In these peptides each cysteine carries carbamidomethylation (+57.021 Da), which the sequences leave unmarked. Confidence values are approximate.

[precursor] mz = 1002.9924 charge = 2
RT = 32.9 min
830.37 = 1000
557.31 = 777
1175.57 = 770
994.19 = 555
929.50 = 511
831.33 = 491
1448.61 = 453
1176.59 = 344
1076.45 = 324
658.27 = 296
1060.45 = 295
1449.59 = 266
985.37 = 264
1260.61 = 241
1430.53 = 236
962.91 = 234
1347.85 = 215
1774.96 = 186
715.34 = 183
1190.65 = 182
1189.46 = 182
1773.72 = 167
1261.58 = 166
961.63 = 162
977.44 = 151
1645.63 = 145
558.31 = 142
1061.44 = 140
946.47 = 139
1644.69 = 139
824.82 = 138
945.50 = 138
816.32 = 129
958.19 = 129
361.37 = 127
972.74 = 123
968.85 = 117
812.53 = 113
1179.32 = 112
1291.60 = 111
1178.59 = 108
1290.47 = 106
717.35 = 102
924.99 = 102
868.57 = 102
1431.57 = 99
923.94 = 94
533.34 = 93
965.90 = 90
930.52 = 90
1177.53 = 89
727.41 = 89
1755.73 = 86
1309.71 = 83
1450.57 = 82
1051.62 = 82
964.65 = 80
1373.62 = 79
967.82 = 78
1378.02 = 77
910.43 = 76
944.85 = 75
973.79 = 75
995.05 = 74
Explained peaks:
830.37 → y8
557.31 → y5
1175.57 → b12
994.19 → precursor-H2O(2+)
929.50 → y9
831.33 → y8 13C
1448.61 → b15
1176.59 → b12 13C
1076.45 → b11
658.27 → y6
1060.45 → y10
1449.59 → b15 13C
1260.61 → y12
715.34 → y7
1189.46 → y11
1773.72 → b18
1261.58 → y12 13C
1645.63 → b17 13C
558.31 → y5 13C
1061.44 → y10 13C
1644.69 → b17
945.50 → b10
816.32 → b9
1290.47 → b13
717.35 → a8
930.52 → y9 13C
727.41 → b8-H2O
1755.73 → b18-H2O
1373.62 → y13
967.82 → y19(2+)
Shortlist: {"AFVAGADIAEMVN[Deamidated]GTPVEGR": "very strong"}
Molecular formula: C86H137N23O30S; Theoretical neutral mass: 2003.9622 Da; Precursor error: +4.0 ppm; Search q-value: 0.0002; Residues whose order the peaks leave open: F2-D7, P16-V17, G19-R20

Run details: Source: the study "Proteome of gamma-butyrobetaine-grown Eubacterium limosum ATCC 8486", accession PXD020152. Organism(s): Eubacterium limosum. Recorded for this sample: strain: ATCC 8486; genome: CP019962.1; material: cells; treatment: gamma-butyrobetaine as growth substrate; dose: 50 mM; medium: defined anaerobic low salt medium. Enzyme used for proteolysis: trypsin. Analysis was carried out on Orbitrap Fusion. Fragments were measured at unit resolution, so match them within 0.5 m/z.